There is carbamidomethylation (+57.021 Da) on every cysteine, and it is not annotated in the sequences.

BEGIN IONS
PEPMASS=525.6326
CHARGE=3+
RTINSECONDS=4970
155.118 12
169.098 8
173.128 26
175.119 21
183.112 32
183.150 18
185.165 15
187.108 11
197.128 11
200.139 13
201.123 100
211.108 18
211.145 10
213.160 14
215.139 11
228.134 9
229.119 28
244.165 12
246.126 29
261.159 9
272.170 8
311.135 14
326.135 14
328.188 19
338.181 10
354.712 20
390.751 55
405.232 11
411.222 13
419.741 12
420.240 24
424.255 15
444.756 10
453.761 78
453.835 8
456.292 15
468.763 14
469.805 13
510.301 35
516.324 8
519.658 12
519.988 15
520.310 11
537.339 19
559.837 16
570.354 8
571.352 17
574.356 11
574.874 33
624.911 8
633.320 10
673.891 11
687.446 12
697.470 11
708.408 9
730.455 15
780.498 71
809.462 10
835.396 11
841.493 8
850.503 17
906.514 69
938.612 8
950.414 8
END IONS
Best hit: EVDIVLPTHSIVPR
Reliability: 0.99
Elemental formula: C71H119N19O21
Theoretical neutral mass: 1573.8828 Da
Precursor mass error: -4.3 ppm
Residues the ladder does not order: E1-V2, D3-I4, S10-V12
Peak assignments:
y1: 175.119
a2: 201.123
b2-H2O: 211.108
b2: 229.119
y2: 272.170
b3-H2O: 326.135
int. VDI: 328.188
int. HSI: 338.181
y6 2+: 354.712
y7 2+: 405.232
y8-H2O 2+: 444.756
y8 2+: 453.761
y9 2+: 510.301
y10 2+: 559.837
y5: 571.352
y12 2+: 673.891
y6: 708.408
y7: 809.462
y8: 906.514

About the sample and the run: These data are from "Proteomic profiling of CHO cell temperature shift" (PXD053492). The sample material stems from Cricetulus griseus. Enzyme used for proteolysis: trypsin. Instrument used: Orbitrap Eclipse. Fragmentation used: HCD.